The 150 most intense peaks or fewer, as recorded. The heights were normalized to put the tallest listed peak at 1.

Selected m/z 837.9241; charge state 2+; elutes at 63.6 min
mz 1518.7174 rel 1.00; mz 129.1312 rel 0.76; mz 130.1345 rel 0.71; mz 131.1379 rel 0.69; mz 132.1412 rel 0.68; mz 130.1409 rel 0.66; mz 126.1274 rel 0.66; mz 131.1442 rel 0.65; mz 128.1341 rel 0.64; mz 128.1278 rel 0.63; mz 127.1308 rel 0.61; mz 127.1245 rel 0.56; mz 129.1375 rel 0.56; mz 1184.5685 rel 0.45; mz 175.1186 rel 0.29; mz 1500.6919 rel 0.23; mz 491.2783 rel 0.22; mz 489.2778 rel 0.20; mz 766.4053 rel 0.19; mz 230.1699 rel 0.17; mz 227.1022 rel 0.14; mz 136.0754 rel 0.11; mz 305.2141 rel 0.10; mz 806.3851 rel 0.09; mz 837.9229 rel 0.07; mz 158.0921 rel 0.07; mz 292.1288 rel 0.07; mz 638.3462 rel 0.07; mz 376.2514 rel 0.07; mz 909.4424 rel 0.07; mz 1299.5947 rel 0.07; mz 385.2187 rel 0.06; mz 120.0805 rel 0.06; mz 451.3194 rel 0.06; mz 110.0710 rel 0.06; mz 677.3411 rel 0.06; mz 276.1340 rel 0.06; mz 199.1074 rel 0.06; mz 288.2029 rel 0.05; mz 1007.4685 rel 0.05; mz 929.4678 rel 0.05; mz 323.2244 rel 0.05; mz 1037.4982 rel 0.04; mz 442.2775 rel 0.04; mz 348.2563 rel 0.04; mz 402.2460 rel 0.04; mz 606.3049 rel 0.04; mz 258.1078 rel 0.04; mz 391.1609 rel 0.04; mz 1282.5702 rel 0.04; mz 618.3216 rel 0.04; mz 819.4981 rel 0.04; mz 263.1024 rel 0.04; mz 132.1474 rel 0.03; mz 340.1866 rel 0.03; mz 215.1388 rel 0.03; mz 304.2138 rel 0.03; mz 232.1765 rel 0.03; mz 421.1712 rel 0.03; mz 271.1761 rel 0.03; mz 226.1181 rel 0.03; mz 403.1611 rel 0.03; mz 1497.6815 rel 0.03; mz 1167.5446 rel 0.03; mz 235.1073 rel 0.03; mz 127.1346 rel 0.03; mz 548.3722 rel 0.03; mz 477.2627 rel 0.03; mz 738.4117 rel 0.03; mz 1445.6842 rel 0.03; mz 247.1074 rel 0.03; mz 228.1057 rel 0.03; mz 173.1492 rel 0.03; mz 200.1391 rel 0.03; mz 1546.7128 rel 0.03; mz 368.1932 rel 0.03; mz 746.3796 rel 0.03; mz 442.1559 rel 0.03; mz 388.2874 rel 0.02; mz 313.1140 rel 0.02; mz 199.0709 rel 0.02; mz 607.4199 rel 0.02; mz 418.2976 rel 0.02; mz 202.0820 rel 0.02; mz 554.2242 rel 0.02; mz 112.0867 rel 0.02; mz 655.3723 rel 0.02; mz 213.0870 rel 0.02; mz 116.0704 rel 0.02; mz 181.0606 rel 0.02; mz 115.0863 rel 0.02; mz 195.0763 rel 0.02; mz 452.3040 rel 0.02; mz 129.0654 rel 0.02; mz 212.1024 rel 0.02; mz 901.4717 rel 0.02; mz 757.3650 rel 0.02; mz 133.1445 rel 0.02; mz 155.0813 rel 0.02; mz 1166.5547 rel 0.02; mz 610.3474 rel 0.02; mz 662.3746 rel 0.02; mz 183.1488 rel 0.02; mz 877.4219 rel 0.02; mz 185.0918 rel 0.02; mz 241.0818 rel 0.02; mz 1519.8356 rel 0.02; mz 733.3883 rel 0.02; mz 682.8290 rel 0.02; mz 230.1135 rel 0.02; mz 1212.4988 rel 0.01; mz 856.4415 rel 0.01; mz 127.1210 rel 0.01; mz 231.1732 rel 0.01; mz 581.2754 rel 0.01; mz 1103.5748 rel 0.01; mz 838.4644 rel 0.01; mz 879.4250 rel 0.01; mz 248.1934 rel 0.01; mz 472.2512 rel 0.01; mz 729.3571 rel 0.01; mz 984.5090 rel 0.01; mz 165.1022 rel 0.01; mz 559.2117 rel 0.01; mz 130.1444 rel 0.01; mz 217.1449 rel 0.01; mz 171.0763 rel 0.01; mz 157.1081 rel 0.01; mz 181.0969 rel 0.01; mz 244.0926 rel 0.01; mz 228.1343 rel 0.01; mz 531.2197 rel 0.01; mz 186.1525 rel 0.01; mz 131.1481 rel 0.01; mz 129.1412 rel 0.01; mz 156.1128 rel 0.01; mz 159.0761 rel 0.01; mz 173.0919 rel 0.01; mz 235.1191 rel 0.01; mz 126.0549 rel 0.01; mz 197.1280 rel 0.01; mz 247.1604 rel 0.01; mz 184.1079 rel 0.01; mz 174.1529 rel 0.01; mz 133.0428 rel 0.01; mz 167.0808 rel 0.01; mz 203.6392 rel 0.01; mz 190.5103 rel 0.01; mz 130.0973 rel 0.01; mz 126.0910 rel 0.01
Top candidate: [TMTpro]-ADFQYQESNLR [firm]
PTMs: a TMTpro tag on the N-terminus
Theoretical neutral mass: 1673.8334 Da
Precursor error: +0.2 ppm
Bonds covered: 10 of 10
Taxon: Mus musculus
Peak assignments: y1 +R 175.1186; y2 +L 288.2029; y3 +N 402.2460; y4 +S 489.2778; y5 +E 618.3216; y6 +Q 746.3796; y7 +Y 909.4424; y8 +Q 1037.4982; y9 +F 1184.5685; y10 +D 1299.5947; b1 +[TMTpro]-A 376.2514; b2 +D 491.2783; b3 +F 638.3462; b4 +Q 766.4053; b5 +Y 929.4678; y1-H2O 157.1081; y1-NH3 158.0921; y2-NH3 271.1761; y3-NH3 385.2187; y4-NH3 472.2512; y6-NH3 729.3571; y9-H2O 1166.5547; y9-NH3 1167.5446; y10-NH3 1282.5702; a1 348.2563; a3 610.3474; a4 738.4117; a5 901.4717; precursor++ 837.9229; int(DFQ) 391.1609; int(YQE-H2O) 403.1611; int(YQE) 421.1712; int(DFQY) 554.2242; imm R-NH3 112.0867; imm F 120.0805; imm Y 136.0754; whole tag 305.2141; reporter 126.1274; reporter 127.1210; reporter 127.1245; reporter 127.1308; reporter 127.1346; reporter 128.1278; reporter 128.1341; reporter 129.1312; reporter 129.1375; reporter 129.1412; reporter 130.1345; reporter 130.1409; reporter 130.1444; reporter 131.1379; reporter 131.1442; reporter 131.1481; reporter 132.1412; reporter 132.1474; reporter 133.1445

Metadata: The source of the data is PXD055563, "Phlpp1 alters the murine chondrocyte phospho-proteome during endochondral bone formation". The sample is from Mus musculus. The sample: material: chondrocytes; extract: total protein (unenriched); fraction: 06. Proteolysis was carried out with trypsin. The experiment used Orbitrap Fusion Lumos as its mass spectrometer.